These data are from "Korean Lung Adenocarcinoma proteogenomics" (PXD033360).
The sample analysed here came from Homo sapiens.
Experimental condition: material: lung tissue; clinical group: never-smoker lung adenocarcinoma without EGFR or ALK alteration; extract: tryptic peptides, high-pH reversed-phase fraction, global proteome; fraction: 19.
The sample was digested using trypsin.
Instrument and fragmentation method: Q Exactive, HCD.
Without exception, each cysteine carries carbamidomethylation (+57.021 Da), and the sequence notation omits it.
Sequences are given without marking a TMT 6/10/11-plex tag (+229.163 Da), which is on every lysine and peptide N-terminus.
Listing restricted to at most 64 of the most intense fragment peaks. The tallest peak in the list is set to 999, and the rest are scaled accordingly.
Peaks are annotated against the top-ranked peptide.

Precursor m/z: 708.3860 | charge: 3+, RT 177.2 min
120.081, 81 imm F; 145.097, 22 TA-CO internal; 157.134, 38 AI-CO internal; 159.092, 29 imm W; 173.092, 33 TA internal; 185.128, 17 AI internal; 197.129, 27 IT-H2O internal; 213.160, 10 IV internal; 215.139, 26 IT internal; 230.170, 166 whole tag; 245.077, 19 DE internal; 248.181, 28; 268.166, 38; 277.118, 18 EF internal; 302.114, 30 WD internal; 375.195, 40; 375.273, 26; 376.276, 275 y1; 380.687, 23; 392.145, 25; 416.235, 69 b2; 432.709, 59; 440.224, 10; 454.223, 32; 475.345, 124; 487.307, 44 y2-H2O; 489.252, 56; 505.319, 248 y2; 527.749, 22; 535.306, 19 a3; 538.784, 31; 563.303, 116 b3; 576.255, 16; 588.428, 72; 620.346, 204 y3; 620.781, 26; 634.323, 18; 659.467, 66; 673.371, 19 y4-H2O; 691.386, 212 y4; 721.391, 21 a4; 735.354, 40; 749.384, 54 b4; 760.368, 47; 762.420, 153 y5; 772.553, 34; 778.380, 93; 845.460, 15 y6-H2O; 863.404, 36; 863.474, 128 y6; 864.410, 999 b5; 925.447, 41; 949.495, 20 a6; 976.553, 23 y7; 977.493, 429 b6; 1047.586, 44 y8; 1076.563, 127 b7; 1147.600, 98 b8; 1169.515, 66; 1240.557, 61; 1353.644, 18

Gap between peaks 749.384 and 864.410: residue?
The observed gap, 115.026, agrees with the residue mass of aspartate (D), 115.027.

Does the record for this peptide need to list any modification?
No, there is none to report.

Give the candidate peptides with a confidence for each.
GEFWDIVAITAADEK
Estimated confidence: confident